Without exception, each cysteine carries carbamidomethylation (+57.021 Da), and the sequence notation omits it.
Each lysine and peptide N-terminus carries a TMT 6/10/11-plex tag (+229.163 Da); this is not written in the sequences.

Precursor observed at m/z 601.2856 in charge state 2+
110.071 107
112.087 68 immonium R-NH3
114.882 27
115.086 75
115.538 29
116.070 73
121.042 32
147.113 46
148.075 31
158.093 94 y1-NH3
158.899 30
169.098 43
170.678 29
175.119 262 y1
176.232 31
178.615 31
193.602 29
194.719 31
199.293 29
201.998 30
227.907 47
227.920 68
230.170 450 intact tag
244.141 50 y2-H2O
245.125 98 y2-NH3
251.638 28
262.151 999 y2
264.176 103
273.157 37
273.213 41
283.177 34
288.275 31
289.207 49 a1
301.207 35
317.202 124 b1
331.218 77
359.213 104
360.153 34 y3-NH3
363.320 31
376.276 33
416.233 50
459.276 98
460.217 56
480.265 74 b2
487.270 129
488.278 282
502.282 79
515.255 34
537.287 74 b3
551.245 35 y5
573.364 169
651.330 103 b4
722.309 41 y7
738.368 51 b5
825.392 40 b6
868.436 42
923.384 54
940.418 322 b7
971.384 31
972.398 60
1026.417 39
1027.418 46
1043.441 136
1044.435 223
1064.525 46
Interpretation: SYGNSSDSR (very high)
PTMs: only the fixed ones; Elemental formula: C45[13C]4H77N14[15N]O20; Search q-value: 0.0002; From protein: Selenoprotein K (SELENOK, Q9Y6D0); Organism: Homo sapiens; Residues whose order the peaks leave open: none

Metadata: Organism of origin: Homo sapiens. Recorded for this sample: strain: HEK293; material: cell lysate; treatment: anti-myc co-immunoprecipitation (PMP22 bait); extract: anti-myc immunoprecipitate; method: TMT 6-plex, MudPIT LC-MS/MS. Protease used: trypsin. Tandem mass spectra were obtained by HCD.